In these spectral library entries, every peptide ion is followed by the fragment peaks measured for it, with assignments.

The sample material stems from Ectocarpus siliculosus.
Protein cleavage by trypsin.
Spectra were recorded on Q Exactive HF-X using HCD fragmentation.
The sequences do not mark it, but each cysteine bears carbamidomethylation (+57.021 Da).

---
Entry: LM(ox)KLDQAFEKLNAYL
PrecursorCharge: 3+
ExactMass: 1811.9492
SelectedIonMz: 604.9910
x: [129.1028, 132.1024, 136.0761, 169.1344, 175.1195, 180.1024, 186.1242, 188.0380, 197.1290, 202.1080, 207.1129, 213.0877, 214.1187, 217.1336, 233.1655, 244.0994, 261.1276, 261.1610, 284.6848, 295.1662, 302.2608, 375.2038, 382.7022, 410.2403, 417.2074, 427.2681, 446.2793, 451.2307, 460.7573, 485.2856, 502.3082, 550.3010, 556.3123, 562.5994, 562.9352, 569.3453, 583.9311, 617.3391, 667.3491, 676.3924, 703.3682, 724.3852, 727.9155, 745.3903, 759.9035, 764.3936, 772.9262, 779.3721, 781.4233, 816.4246, 823.4500, 832.4114, 833.4052, 850.4557, 851.4406, 852.4636, 856.5073, 858.9495, 894.5110, 920.4999, 921.4910, 948.4268, 1092.5416, 1109.5627]
int: [17, 24, 100, 4, 11, 19, 6, 4, 4, 10, 5, 6, 5, 4, 17, 5, 11, 9, 4, 12, 4, 14, 6, 4, 5, 5, 4, 9, 9, 5, 5, 6, 6, 4, 4, 7, 7, 6, 5, 5, 10, 5, 4, 4, 9, 10, 26, 5, 29, 6, 4, 7, 13, 4, 4, 4, 10, 13, 6, 9, 4, 8, 5, 4]
label: [null, "y1", "imm Y", null, null, null, null, null, "b2-CH4SO", null, null, null, null, null, null, null, "b2", null, null, "y2", null, null, null, null, null, "int(KLNA)", null, null, null, "b4-NH3", "b4", null, null, null, null, null, null, "b5", null, null, null, "b12++", null, "b6", "b13++", null, null, null, null, "b7", null, null, null, null, null, null, null, null, null, null, null, null, "b9", null]
Confidence: high